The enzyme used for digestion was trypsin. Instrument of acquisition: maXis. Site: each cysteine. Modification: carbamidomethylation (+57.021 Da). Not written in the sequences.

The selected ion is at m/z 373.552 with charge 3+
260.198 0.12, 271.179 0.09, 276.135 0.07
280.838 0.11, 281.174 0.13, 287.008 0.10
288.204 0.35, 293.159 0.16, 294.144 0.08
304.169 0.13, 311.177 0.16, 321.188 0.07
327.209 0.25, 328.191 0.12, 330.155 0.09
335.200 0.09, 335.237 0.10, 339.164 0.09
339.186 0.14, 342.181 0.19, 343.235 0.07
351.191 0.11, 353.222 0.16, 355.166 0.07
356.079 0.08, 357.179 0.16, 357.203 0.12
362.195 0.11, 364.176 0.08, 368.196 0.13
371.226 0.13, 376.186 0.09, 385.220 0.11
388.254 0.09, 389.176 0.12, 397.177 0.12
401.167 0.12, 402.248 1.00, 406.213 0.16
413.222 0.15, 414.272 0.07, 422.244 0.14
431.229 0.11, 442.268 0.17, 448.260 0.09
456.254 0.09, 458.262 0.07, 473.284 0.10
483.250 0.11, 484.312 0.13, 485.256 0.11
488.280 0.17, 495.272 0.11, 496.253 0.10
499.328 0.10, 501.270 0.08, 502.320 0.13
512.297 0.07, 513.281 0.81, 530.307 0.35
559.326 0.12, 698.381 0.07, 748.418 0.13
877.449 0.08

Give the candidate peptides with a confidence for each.
LKEAFQNIR
Confidence: 99%

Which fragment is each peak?
y2-NH3 at 271.179 | y2 at 288.204 | y7^3+ at 293.159 | y5^2+ at 339.186 | a3 at 343.235 | b3-H2O at 353.222 | b3 at 371.226 | y3-NH3 at 385.220 | y3 at 402.248 | a4 at 414.272 | b4 at 442.268 | y4-H2O at 512.297 | y4-NH3 at 513.281 | y4 at 530.307 | y6 at 748.418 | y7 at 877.449